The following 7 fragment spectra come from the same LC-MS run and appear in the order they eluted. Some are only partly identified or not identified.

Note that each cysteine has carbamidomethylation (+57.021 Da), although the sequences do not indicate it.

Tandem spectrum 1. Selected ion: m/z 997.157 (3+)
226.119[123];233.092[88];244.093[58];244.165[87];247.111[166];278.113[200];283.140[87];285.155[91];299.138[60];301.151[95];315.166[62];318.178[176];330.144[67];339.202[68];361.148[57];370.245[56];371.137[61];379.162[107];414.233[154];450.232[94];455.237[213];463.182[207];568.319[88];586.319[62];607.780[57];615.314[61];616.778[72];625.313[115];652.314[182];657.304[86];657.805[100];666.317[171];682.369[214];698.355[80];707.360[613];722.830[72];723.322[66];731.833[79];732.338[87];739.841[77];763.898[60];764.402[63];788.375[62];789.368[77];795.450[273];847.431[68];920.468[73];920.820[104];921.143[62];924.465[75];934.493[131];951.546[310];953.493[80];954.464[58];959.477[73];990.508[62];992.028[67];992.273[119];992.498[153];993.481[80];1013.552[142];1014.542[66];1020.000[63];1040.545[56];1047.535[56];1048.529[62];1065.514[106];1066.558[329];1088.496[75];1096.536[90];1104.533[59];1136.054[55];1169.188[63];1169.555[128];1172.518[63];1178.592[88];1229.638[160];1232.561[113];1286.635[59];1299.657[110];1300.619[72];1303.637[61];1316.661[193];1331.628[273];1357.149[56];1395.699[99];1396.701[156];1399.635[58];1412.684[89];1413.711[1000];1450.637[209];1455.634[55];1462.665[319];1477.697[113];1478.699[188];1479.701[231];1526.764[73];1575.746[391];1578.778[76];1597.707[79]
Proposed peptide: YNTCLWLHSGVMLPSYDGVINLHGNK at M+1
Confidence in the match: confident, 99%
Calculated mass: 2987.4422 Da; Protein: Uncharacterized protein (PSYICH_LOCUS1324, A0A9P0CIF9)
Assigned peaks: b2 278.11, y3-NH3 301.15, y3 318.18, b3-H2O 361.15, b3 379.16, y4 455.24, PSYD internal 463.18, y5 568.32, b10-H2O++ 607.78, y11++ 615.31, b10++ 616.78, b11-H2O++ 657.30, b11-NH3++ 657.81, b11++ 666.32, y6 682.37, y13-H2O++ 698.36, y13++ 707.36, b12-H2O++ 722.83, b12-NH3++ 723.32, b12++ 731.83, b12++ M+1 732.34, y14++ 763.90, y14++ M+1 764.40, b13++ 788.38, y7 795.45, y9 951.55, y10 1066.56, b8 1088.50, y11 1229.64, b10 1232.56, y12-NH3 1299.66, y12 1316.66, b11 1331.63, y13-H2O 1395.70, y13-NH3 1396.70, b25-H2O++ 1412.68, y13 1413.71, b12 1462.67, b13 1575.75

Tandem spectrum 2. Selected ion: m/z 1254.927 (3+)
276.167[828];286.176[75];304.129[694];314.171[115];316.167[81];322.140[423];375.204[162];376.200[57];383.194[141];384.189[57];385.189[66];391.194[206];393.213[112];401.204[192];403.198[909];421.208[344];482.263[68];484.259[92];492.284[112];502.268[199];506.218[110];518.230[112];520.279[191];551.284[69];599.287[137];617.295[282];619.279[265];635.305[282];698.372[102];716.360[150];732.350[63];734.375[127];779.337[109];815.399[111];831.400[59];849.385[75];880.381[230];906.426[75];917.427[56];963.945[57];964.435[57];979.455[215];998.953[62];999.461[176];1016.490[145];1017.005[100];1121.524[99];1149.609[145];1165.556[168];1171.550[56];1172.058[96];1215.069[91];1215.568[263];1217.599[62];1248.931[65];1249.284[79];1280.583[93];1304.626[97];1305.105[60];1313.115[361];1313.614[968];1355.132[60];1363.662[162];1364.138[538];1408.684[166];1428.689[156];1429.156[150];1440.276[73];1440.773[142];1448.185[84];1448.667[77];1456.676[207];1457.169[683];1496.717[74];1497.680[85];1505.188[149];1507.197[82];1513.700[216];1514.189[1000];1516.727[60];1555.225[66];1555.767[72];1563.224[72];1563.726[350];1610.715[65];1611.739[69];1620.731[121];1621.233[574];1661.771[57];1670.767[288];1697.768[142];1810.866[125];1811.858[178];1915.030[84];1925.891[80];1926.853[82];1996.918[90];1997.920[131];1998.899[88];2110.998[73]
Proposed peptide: SFSVVDVN[Deamidated]GETPVSTMIADISSDKDSVVTCIDDTR at M+2
Confidence in the match: leaning, 75%
Lower-ranked matches: SFSVVDVNGETPVSTMIADISSDKDSVVTCIDDTR at M+3, doubtful, 15%
A deamidated peptide is hard to tell from a heavier isotope of the unmodified one.
Protein: E1 ubiquitin-activating enzyme (PSYICH_LOCUS677, A0A9P0CED6)
Assigned peaks, taking the likeliest candidate: y2 276.17, SVV internal 286.18, b3-H2O 304.13, VVD internal 314.17, MIA internal 316.17, b3 322.14, y3 391.19, a4 393.21, SVVD internal 401.20, b4-H2O 403.20, b4 421.21, a5 492.28, b5-H2O 502.27, y4 506.22, b5 520.28, b6-H2O 617.30, b6 635.31, b7-H2O 716.36, b7 734.38, y6 779.34, b8-H2O 831.40, b8 849.39, y7 880.38, b9 906.43, y8 979.46, y18++ 998.95, y18++ M+1 999.46, y10 1165.56, y21++ 1171.55, y21++ M+1 1172.06, y22++ 1215.07, b12-H2O 1215.57, y11 1280.58, y24-NH3++ 1304.63, y24++ 1313.12, y24++ M+1 1313.61, y25-NH3++ 1355.13, y25++ 1363.66, y12 1408.68, y27-NH3++ 1448.19, y27++ 1456.68, y27++ M+1 1457.17, y28-H2O++ 1505.19, y28++ 1514.19, y29-NH3++ 1555.23, b30-NH3++ 1563.22, y29++ 1563.73, y14 1610.72, y30++ 1621.23, y31-H2O++ 1661.77, y31++ 1670.77, y15 1697.77, y16 1810.87, y16 M+1 1811.86, y17 1925.89, y18 1996.92, y18 M+1 1997.92

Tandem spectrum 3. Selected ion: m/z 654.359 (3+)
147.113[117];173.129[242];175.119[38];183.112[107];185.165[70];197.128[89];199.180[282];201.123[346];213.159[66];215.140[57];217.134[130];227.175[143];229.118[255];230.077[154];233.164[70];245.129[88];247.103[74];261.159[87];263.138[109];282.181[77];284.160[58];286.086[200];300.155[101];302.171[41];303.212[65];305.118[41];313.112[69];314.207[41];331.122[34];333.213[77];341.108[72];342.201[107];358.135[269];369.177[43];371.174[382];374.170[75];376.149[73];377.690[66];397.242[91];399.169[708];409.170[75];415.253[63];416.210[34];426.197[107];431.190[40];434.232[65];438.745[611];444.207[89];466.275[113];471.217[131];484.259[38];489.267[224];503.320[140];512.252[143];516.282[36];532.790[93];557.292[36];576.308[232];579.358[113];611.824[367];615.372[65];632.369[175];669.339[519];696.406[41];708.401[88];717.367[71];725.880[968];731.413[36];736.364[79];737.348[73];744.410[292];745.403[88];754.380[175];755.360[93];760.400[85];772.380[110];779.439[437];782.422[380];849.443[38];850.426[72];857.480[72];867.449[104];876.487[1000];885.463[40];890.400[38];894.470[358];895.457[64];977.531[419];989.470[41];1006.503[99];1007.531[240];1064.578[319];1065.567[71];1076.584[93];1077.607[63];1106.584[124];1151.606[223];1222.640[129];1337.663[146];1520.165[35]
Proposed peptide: NN[Deamidated]QISLTLVTPFEGLSVK
Confidence in the match: tentative, 50%
Lower-ranked matches: N[Deamidated]NQISLTLVTPFEGLSVK, tentative, 45%
Localization is not certain.
Protein: Apolipophorin (PSYICH_LOCUS3168, A0A9P0CET2)
Assigned peaks, taking the likeliest candidate: y1 147.11, y4-NH3++ 215.14, b2 230.08, SLT-H2O internal 284.16, EGL internal 300.16, SLT internal 302.17, ISL internal 314.21, y3 333.21, b3-NH3 341.11, b3 358.14, PFE internal 374.17, ISLT internal 415.25, PFEG internal 431.19, y8++ 438.75, N[Deamidated]QIS internal 444.21, b4 471.22, y9++ 489.27, y5 503.32, y6 632.37, b7-H2O 754.38, b7-NH3 755.36, b7 772.38, y7 779.44, y16-H2O++ 857.48, b8-H2O 867.45, y8 876.49, b8 885.46, y9 977.53, y10 1076.58

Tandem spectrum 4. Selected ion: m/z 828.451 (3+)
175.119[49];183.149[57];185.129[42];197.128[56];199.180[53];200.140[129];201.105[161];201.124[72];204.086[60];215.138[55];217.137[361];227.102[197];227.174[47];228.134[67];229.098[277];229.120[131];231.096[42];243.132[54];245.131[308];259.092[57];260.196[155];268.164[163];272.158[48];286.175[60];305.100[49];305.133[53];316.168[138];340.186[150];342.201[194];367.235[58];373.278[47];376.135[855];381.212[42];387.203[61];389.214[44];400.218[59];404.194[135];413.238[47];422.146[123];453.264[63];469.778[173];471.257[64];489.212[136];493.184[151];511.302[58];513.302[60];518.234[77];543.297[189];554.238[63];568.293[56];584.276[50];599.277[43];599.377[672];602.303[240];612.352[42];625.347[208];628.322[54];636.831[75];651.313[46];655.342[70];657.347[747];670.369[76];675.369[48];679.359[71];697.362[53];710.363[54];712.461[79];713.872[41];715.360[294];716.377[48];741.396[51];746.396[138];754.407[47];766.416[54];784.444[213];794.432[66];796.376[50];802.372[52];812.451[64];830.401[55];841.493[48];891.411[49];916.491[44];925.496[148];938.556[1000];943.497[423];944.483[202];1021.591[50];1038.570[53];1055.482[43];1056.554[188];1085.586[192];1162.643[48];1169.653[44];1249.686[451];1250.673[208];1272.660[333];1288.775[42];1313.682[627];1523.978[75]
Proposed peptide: IMAAGSAIIDLLPMM[Oxidation]PEIPEIIK at M+1
Confidence in the match: confident, 98%
Calculated mass: 2481.3297 Da; Protein: Uncharacterized protein (PSYICH_LOCUS10994, A0A9P0D3R4)
Assigned peaks: AI internal 185.13, II-CO internal 199.18, PM-CO internal 201.11, ID-CO internal 201.12, EI-CO internal 215.14, a2 217.14, PE internal 227.10, II internal 227.17, PM internal 229.10, ID internal 229.12, EI internal 243.13, b2 245.13, y2 260.20, SAI internal 272.16, b3 316.17, PEI internal 340.19, IID internal 342.20, y3 373.28, PMM[Oxidation] internal 376.14, b4 387.20, AIID internal 413.24, y8++ 469.78, y9-CH4SO++ 511.30, y9++ 543.30, b7-H2O 584.28, y5 599.38, b7 602.30, y11-CH4SO++ 625.35, y11++ 657.35, b8-H2O 697.36, y6 712.46, y7 841.49, b10-H2O 925.50, y8 938.56, b10 943.50, y9-CH4SO 1021.59, b11-H2O 1038.57, y9 1085.59, b12 1169.65, y11-CH4SO 1249.69, y11 1313.68

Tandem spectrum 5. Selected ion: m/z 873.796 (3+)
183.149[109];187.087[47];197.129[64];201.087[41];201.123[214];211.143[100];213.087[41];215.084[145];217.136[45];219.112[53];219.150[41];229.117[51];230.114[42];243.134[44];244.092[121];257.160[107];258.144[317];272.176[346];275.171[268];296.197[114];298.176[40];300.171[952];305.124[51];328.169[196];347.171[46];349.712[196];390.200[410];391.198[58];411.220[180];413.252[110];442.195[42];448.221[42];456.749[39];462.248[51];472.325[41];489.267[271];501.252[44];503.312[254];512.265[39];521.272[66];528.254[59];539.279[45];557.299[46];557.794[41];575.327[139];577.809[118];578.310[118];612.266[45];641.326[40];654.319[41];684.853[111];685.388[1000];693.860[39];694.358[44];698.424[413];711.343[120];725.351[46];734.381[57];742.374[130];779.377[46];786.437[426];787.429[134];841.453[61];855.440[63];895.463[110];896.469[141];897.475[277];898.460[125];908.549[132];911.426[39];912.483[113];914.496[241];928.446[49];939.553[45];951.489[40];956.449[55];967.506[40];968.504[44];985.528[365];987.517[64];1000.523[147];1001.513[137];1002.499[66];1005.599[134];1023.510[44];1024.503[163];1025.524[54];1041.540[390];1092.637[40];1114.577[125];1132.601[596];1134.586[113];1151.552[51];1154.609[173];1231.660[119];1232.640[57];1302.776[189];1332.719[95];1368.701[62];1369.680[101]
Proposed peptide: IWISNGGLAEIMTVFAQTPVVDQK at M+2
Confidence in the match: confident, 99%
Calculated mass: 2616.3622 Da; Protein: Very long-chain specific acyl-CoA dehydrogenase, mitochondrial (PSYICH_LOCUS4411, A0A9P0CMP5)
Assigned peaks: y3-NH3++ 187.09, PV internal 197.13, AE internal 201.09, IS internal 201.12, FA internal 219.11, QT internal 230.11, EI internal 243.13, DQ internal 244.09, y2-H2O 257.16, y2-NH3 258.14, a2 272.18, y2 275.17, PVV internal 296.20, TPV internal 298.18, b2 300.17, FAQ internal 347.17, y3 390.20, b3 413.25, FAQT internal 448.22, y4 489.27, PVVDQ internal 539.28, y10-H2O++ 557.79, b6-NH3 654.32, y6 685.39, b7-NH3 711.34, y7 786.44, b8 841.45, b9-NH3 895.46, y8-H2O 896.47, y8-NH3 897.48, b9 912.48, y8 914.50, y9-H2O 967.51, y9-NH3 968.50, y9 985.53, b10-H2O 1023.51, b10-NH3 1024.50, b10 1041.54, y10-H2O 1114.58, y10 1132.60, b11 1154.61, y11 1231.66, y12 1332.72, b13-H2O 1368.70, b13-NH3 1369.68

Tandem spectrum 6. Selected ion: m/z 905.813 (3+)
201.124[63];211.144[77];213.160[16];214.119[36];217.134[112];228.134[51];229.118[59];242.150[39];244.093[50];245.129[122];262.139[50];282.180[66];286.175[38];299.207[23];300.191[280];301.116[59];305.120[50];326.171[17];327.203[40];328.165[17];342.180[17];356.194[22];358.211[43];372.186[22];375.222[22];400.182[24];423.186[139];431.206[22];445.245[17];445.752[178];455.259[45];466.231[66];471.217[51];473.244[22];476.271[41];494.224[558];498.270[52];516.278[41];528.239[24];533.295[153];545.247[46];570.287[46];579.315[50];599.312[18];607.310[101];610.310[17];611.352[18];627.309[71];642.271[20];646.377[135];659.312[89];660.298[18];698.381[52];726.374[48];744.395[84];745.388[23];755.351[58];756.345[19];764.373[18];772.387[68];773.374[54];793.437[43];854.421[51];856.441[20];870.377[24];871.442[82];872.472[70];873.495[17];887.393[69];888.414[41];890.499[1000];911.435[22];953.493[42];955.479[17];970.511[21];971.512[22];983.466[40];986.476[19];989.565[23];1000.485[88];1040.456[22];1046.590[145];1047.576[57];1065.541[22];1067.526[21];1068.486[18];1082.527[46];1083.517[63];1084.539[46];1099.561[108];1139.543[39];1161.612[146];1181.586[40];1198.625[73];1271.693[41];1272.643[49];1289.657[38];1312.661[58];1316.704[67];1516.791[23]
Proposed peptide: LDPFWNNLVVGGLQDGVPFLGTIDK at M+1
Confidence in the match: confident, 99%
Calculated mass: 2713.4116 Da; Protein: Proteasome subunit beta (PSYICH_LOCUS11478, A0A9P0GIV4)
Assigned peaks: a2 201.12, LV internal 213.16, VGG internal 214.12, PF-CO internal 217.13, NL internal 228.13, b2 229.12, LQ internal 242.15, QD internal 244.09, PF internal 245.13, y2 262.14, QDG internal 301.12, b3 326.17, NLV internal 327.20, NNL internal 342.18, GGLQ internal 356.19, PFL internal 358.21, y3 375.22, QDGV internal 400.18, PFW internal 431.21, a4 445.25, y8++ 445.75, b4 473.24, y4 476.27, PFLGT internal 516.28, y5 533.30, PFWN internal 545.25, y6 646.38, b5 659.31, b6-H2O 755.35, b6-NH3 756.35, b6 773.37, y7 793.44, b7-NH3 870.38, y8-H2O 872.47, b7 887.39, y8 890.50, b8-NH3 983.47, y9 989.57, b8 1000.49, y10 1046.59, b9-NH3 1082.53, b9 1099.56, y11 1161.61, b10-NH3 1181.59, b10 1198.63, y12-NH3 1272.64, y12 1289.66, b12 1312.66, y15 1516.79

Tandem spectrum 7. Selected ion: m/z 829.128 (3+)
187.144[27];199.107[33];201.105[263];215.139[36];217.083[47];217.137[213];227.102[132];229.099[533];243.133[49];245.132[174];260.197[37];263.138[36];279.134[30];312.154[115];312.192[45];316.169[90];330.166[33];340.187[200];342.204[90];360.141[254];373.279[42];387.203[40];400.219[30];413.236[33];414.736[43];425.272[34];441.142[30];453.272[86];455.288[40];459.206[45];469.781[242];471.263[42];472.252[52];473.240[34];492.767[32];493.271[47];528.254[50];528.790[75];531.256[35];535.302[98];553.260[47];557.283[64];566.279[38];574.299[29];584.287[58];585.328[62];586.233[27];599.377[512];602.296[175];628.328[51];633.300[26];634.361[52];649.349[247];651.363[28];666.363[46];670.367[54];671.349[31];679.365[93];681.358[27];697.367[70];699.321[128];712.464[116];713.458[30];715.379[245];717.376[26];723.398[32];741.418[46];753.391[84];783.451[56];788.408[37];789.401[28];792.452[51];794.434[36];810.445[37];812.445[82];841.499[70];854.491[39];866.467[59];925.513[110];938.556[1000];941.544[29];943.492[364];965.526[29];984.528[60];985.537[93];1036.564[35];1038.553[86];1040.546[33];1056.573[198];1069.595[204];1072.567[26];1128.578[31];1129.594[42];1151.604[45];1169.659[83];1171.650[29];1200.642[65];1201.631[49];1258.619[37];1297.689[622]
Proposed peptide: IMAAGSAIIDLLPM[Oxidation]MPEIPEIIK at M+3
Confidence in the match: leaning, 75%
Lower-ranked matches: IMAAGSAIIDLLP[Oxidation]MMPEIPEIIK at M+3, doubtful, 15%
Localization is not certain.
Protein: Uncharacterized protein (PSYICH_LOCUS10994, A0A9P0D3R4)
Assigned peaks, taking the likeliest candidate: y3++ 187.14, PE-CO internal 199.11, MP-CO internal 201.11, EI-CO internal 215.14, a2 217.14, PE internal 227.10, MP internal 229.10, EI internal 243.13, b2 245.13, y2 260.20, b3 316.17, PEI internal 340.19, IID internal 342.20, y3 373.28, b4 387.20, AIID internal 413.24, IPEI internal 453.27, IIDL internal 455.29, y8++ 469.78, LLPM[Oxidation] internal 471.26, b6 531.26, y9++ 535.30, PEIPE internal 566.28, a7 574.30, b7-H2O 584.29, y5 599.38, b7 602.30, PEIPEI internal 679.37, b8-H2O 697.37, y6 712.46, b8 715.38, y7 841.50, y8 938.56, b10 943.49, b11 1056.57, y9 1069.60, b12 1169.66

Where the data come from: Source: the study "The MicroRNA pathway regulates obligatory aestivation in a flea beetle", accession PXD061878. The sample was obtained from Psylliodes chrysocephalus. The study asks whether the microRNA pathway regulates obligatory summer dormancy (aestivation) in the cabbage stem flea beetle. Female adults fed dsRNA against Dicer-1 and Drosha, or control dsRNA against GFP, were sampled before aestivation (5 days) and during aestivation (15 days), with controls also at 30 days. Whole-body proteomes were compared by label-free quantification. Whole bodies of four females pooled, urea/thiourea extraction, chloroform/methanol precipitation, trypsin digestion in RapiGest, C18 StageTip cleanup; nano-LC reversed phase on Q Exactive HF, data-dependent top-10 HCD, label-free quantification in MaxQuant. Conditions of this sample: material: whole body, adult females (pool of 4). Digestion was done with trypsin. Dissociation method: HCD.